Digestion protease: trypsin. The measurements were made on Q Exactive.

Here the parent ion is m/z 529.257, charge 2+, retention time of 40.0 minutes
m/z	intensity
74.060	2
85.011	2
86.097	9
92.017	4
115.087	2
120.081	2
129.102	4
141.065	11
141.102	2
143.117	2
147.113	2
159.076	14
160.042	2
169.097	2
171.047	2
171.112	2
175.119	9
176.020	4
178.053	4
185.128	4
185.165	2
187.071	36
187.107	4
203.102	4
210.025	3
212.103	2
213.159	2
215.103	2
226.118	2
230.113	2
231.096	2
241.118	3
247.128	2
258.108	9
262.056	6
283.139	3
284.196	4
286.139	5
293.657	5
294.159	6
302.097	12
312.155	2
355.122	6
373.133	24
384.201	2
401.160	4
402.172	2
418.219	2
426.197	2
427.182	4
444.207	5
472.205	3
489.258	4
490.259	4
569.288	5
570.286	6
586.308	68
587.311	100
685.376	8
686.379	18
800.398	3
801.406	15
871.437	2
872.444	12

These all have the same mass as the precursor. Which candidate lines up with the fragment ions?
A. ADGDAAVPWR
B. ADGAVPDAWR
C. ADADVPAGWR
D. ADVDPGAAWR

Candidate C.

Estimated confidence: 0.99
What each peak is:
a2 159.076
y1 175.119
b2 187.071
internal-PAG 226.118
a3 230.113
b3 258.108
internal-ADV 286.139
y5++ 293.657
internal-DAD 302.097
internal-DVP 312.155
b4-H2O 355.122
b4 373.133
y3 418.219
a5 444.207
b5 472.205
y4 489.258
y5-NH3 569.288
y5 586.308
y6 685.376
y7 800.398
y8 871.437